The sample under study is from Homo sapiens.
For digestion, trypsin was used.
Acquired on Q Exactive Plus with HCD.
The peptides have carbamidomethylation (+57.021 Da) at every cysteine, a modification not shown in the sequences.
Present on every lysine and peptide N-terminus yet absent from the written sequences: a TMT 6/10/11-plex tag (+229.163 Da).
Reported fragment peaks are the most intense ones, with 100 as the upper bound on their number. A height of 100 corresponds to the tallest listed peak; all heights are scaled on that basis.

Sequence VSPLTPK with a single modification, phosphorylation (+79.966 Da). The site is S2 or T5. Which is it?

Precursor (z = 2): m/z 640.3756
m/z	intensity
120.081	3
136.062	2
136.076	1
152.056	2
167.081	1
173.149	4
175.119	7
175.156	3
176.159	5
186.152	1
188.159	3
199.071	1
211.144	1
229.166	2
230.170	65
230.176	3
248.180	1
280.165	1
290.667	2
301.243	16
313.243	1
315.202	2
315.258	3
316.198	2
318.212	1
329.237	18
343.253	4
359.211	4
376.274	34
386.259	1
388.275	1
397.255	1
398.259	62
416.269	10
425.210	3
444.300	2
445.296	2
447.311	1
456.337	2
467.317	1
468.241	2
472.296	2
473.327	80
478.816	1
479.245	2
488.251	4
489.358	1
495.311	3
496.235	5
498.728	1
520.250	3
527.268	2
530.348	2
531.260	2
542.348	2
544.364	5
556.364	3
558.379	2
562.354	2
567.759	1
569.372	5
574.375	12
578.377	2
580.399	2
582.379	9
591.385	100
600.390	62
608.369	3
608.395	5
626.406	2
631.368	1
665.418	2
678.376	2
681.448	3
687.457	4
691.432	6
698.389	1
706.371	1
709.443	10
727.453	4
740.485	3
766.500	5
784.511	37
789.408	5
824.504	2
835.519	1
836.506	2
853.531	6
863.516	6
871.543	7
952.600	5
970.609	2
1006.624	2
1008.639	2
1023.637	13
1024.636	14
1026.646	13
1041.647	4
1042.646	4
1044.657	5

There is a fit between b2 at 496.235, y3 at 574.375 and y5 at 784.511 and S2, and none between b2 at 496.235, y3 at 574.375 and y5 at 784.511 and T5. Position of the modification: S2. Written out: VS[Phospho]PLTPK.

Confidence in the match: 99%
Identified fragments:
internal PL	211.144
cleaved tag	230.170
a1	301.243
b1	329.237
y1	376.274
b2-98	398.259
a2	468.241
y2	473.327
b3-98	495.311
b2	496.235
y3-18	556.364
y3	574.375
parent-98(2+)	591.385
b4-98	608.395
parent-18(2+)	631.368
a4	678.376
y4	687.457
b4	706.371
b5-98	709.443
y5-18	766.500
y5	784.511
b5-18	789.408
y6-98	853.531